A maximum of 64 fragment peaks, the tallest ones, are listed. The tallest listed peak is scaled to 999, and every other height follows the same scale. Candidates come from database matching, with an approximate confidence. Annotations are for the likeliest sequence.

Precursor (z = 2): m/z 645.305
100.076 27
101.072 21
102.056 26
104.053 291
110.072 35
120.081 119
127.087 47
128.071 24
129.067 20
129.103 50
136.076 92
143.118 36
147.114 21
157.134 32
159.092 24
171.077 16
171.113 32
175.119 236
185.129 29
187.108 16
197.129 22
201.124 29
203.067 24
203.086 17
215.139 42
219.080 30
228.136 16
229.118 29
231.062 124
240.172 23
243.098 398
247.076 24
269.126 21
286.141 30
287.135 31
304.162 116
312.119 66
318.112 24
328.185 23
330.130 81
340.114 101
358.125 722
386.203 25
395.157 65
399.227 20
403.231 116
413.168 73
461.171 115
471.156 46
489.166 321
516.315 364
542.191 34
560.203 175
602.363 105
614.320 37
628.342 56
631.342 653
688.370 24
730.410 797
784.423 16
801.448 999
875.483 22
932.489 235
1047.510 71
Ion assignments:
175.12,y1
304.16,y2
403.23,y3
516.32,y4
631.34,y5
730.41,y6
801.45,y7
932.49,y8
1047.51,y9
128.07,b1
243.10,b2
358.13,b3
489.17,b4
560.20,b5
287.14,y2-NH3
386.20,y3-NH3
614.32,y5-NH3
784.42,y7-NH3
340.11,b3-H2O
471.16,b4-H2O
542.19,b5-H2O
100.08,a1
330.13,a3
461.17,a4
143.12,internal AV-CO
171.11,internal AV
201.12,internal DL-CO
203.07,internal DD-CO
203.09,internal MA
219.08,internal DM-CO
229.12,internal DL
231.06,internal DD
247.08,internal DM
286.14,internal AVD
318.11,internal DMA
328.19,internal VDL
399.23,internal AVDL
102.06,E immonium
104.05,M immonium
Proposed peptide: [Formyl]-VDDMAVDLVER
Posterior probability: 90%
Matched intensity: 86%
Cleavages seen: 10 of 10
Residues whose order the peaks leave open: none

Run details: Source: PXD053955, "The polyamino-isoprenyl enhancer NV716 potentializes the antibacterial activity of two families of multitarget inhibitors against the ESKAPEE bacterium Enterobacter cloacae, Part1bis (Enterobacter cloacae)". The sample analysed here came from Enterobacter cloacae. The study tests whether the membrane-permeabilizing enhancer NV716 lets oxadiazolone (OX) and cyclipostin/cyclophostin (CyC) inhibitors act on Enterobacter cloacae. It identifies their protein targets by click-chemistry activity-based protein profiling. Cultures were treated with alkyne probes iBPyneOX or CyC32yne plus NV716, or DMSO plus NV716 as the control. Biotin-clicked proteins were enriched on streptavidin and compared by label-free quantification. For digestion, trypsin was used. Data were collected on Q Exactive Plus. Fragment m/z values are singly charged equivalents where a charge could be assigned, and as recorded otherwise.